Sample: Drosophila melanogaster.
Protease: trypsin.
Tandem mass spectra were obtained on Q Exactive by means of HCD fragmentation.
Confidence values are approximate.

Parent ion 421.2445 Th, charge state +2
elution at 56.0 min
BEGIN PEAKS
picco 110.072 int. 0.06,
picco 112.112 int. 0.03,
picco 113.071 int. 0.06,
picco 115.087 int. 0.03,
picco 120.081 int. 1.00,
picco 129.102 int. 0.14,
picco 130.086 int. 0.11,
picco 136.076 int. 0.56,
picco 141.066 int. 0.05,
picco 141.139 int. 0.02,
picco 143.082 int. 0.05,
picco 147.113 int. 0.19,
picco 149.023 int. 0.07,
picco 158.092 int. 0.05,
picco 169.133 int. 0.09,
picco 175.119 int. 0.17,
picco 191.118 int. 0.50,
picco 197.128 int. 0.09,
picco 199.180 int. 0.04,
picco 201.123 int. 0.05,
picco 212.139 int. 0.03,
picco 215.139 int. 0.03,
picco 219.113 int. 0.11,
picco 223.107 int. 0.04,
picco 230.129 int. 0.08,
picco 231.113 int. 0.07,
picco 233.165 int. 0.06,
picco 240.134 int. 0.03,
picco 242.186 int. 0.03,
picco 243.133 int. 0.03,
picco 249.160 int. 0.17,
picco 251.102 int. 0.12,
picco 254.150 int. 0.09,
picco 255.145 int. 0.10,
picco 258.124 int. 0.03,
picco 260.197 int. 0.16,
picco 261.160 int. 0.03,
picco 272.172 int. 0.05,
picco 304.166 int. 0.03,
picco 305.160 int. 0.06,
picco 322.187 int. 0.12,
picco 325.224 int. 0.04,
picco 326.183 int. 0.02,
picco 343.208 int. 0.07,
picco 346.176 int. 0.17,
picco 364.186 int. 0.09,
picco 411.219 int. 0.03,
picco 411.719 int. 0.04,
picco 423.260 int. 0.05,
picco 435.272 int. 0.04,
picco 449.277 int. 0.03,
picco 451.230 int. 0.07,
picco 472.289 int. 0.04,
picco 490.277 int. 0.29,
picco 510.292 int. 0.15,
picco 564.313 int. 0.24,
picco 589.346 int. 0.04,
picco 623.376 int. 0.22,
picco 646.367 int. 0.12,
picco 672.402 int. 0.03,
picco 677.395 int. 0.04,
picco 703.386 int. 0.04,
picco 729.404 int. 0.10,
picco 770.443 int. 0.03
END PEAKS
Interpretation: AFLSYIK
P(correct): 0.99
Modified residues: none
Molecular formula: C42H64N8O10
Calculated mass: 840.4745 Da
Error: -0.1 ppm
Matched intensity: 56%
Bond coverage: 6 of 6
From protein: ATP-dependent RNA helicase (cg5800, Q9VX34)
Species: Drosophila melanogaster
Residues the ladder does not order: none
Peak labels:
  147.11 y(1)+
  260.20 y(2)+
  423.26 y(3)+
  510.29 y(4)+
  623.38 y(5)+
  770.44 y(6)+
  219.11 b(2)+
  129.10 y(1)-H2O+
  130.09 y(1)-NH3+
  242.19 y(2)-H2O+
  191.12 a(2)+
  201.12 internal LS
  223.11 internal SY-CO
  233.17 internal FL-CO
  251.10 internal SY
  261.16 internal FL
  346.18 internal LSY-H2O
  364.19 internal LSY
  120.08 imm F
  136.08 imm Y